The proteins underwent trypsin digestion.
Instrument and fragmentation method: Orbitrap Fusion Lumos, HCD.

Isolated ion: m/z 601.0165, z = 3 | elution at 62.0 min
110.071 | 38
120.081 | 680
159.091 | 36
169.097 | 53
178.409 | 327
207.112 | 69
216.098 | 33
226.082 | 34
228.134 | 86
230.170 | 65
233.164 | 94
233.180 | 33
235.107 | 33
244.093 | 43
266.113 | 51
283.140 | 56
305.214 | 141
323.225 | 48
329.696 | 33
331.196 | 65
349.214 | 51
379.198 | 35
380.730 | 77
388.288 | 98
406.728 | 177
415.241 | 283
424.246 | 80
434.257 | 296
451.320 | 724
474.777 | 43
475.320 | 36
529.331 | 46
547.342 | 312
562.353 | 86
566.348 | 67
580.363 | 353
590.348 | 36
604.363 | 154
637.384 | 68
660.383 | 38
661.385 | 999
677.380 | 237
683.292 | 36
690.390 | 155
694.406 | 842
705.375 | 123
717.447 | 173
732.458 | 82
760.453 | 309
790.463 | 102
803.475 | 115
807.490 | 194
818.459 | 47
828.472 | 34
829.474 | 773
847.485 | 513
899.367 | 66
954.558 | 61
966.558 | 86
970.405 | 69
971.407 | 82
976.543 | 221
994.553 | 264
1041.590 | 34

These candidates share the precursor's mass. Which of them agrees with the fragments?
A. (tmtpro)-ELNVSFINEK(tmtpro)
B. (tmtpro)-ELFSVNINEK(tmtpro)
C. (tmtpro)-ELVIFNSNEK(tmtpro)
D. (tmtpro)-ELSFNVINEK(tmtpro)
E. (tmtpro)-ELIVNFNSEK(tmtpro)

A
The number of matched b and y ions is 12 for A, 7 for B, 5 for C, 7 for D and 4 for E.

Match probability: 0.99
Annotated peaks: 120.081 (immonium F), 207.112 (int. SF-CO), 216.098 (int. NE-CO), 226.082 (int. NE-H2O), 228.134 (int. LN), 235.107 (int. SF), 244.093 (int. NE), 305.214 (cleaved tag), 434.257 (b1), 451.320 (y1), 529.331 (b2-H2O), 547.342 (b2), 562.353 (y2-H2O), 580.363 (y2), 661.385 (b3), 677.380 (y3-NH3), 694.406 (y3), 732.458 (a4), 760.453 (b4), 790.463 (y4-NH3), 807.490 (y4), 829.474 (b5-H2O), 847.485 (b5), 954.558 (y5), 966.558 (a6), 976.543 (b6-H2O), 994.553 (b6), 1041.590 (y6)